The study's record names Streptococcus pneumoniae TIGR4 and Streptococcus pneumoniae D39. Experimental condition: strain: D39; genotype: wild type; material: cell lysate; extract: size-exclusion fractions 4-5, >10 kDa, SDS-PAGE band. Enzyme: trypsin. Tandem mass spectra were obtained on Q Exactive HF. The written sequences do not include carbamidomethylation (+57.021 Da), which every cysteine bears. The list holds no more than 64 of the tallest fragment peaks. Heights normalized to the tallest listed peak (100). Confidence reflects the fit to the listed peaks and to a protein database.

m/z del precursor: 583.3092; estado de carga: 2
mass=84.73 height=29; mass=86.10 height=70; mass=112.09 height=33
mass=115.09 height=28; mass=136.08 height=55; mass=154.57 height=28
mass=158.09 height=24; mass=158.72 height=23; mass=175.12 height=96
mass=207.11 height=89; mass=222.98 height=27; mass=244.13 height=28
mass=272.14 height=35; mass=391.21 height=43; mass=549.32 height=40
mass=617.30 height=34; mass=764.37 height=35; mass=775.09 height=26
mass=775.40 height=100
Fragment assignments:
175.12  y1 +R
549.32  y4 +FIN
775.40  y6 +PE
391.21  b3 +AYR
617.30  b5 +PE
764.37  b6 +F
158.09  y1-NH3
272.14  y2-NH3
207.11  a2
86.10  immonium L/I
112.09  immonium R-NH3
136.08  immonium Y
Peptide candidates: {"AYRPEFINR": "99%"}
Mods: none; Calculated monoisotopic mass: 1164.6040 Da; Matched intensity: 78%; Bonds covered: 4 of 8; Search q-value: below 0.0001; Taxon: Streptococcus pneumoniae; Measured neutral mass: 1164.604 Da; Residues whose order the peaks leave open: A1-R3, P4-E5, I7-N8